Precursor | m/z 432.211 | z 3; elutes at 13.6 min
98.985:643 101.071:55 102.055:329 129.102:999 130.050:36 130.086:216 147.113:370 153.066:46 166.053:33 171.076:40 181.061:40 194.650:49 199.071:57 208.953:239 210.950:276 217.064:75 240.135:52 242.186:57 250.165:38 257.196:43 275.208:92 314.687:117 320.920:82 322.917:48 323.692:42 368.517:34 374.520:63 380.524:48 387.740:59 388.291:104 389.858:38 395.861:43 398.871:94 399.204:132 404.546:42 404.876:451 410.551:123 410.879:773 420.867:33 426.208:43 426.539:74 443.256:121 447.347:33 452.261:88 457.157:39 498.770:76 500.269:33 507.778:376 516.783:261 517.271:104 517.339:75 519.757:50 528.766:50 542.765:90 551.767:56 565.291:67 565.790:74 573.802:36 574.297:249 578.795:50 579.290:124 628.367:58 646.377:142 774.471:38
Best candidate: M(+15.99)N(+0.98)EEKEELKK
Estimated confidence: 99%
Mods: oxidation on M1 and deamidation on N2 | Share of listed intensity explained: 59% | Backbone bonds with an ion: 9 of 9 | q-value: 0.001 | Source protein: TNFAIP3-interacting protein 1 (TNIP1, Q15025) | Residues: 483-492 | Organism: Homo sapiens
Fragment annotation:
m/z 102.055: imm E
m/z 129.102: y1-H2O
m/z 130.086: y1-NH3
m/z 147.113: y1
m/z 194.650: y3++
m/z 199.071: b2-CH4SO
m/z 250.165: y4-H2O++
m/z 257.196: y2-H2O
m/z 275.208: y2
m/z 314.687: y5-H2O++
m/z 323.692: y5++
m/z 387.740: y6++
m/z 388.291: y3
m/z 410.879: p-CH4SO+++
m/z 426.208: p-H2O+++
m/z 426.539: p-NH3+++
m/z 443.256: y7-H2O++
m/z 452.261: y7++
m/z 457.157: b4-CH4SO
m/z 500.269: int KEEL
m/z 507.778: y8-H2O++
m/z 516.783: y8++
m/z 517.339: y4
m/z 565.291: y9-H2O++
m/z 565.790: y9-H2O++ 13C
m/z 574.297: y9++
m/z 628.367: y5-H2O
m/z 646.377: y5
m/z 774.471: y6

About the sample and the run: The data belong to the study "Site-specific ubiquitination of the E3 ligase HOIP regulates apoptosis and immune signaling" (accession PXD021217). Organism: Homo sapiens. Protein cleavage by trypsin. These are HCD spectra acquired on Q Exactive.